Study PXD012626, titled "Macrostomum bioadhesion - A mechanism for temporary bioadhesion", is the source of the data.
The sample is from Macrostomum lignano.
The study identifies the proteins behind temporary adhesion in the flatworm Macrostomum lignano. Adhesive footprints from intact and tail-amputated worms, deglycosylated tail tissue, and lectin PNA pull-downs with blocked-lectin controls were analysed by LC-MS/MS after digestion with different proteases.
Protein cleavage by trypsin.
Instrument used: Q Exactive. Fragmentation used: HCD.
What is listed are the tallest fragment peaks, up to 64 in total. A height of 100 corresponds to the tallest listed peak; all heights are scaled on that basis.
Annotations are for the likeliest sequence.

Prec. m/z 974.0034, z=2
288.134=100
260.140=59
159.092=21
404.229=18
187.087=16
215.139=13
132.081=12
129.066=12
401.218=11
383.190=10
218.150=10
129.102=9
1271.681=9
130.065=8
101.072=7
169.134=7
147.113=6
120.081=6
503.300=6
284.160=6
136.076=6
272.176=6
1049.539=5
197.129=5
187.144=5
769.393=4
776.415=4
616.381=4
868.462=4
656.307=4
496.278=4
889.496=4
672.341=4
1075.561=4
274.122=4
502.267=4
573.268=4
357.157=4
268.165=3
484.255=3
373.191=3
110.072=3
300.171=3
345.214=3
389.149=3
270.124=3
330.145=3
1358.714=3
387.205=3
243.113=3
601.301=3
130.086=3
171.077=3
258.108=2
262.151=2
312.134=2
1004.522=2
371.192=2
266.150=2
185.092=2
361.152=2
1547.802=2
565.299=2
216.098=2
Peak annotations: y(1)-H2O = 129.102 | y(1)-NH3 = 130.086 | y(1) = 147.113 | immonium W = 159.092 | int(PV-CO) = 169.134 | int(SP) = 185.092 | int(IT-CO) = 187.144 | int(PV) = 197.129 | int(IT) = 215.139 | y(2) = 218.150 | a(2) = 260.140 | int(SPV-H2O) = 266.150 | int(PVA) = 268.165 | b(2)-H2O = 270.124 | int(WI-CO) = 272.176 | int(LC[Carbamidomethyl]) = 274.122 | int(SPV) = 284.160 | b(2) = 288.134 | int(WI) = 300.171 | int(SSPV) = 371.192 | int(C[Carbamidomethyl]LV) = 373.191 | int(PVAD) = 383.190 | y(3)-NH3 = 387.205 | int(DLC[Carbamidomethyl]) = 389.149 | b(3) = 401.218 | y(3) = 404.229 | b(4)-H2O = 484.255 | int(PVADL) = 496.278 | b(4) = 502.267 | y(4) = 503.300 | y(5) = 616.381 | int(PVADLC[Carbamidomethyl]) = 656.307 | y(6) = 776.415 | y(7) = 889.496 | y(8) = 1004.522 | y(9) = 1075.561 | y(11) = 1271.681 | y(12) = 1358.714
Match: TWITSSPVADLC[Carbamidomethyl]LVWAK [99%]
Modified residues: carbamidomethylation on C12 | Chemical formula: C90H139N21O25S | Calculated mass: 1945.9972 Da | Intensity explained: 75% | Backbone bonds with an ion: 14 of 16 | Neutral mass: 1945.992 Da | Order taken from the database: T1-W2, P7-V8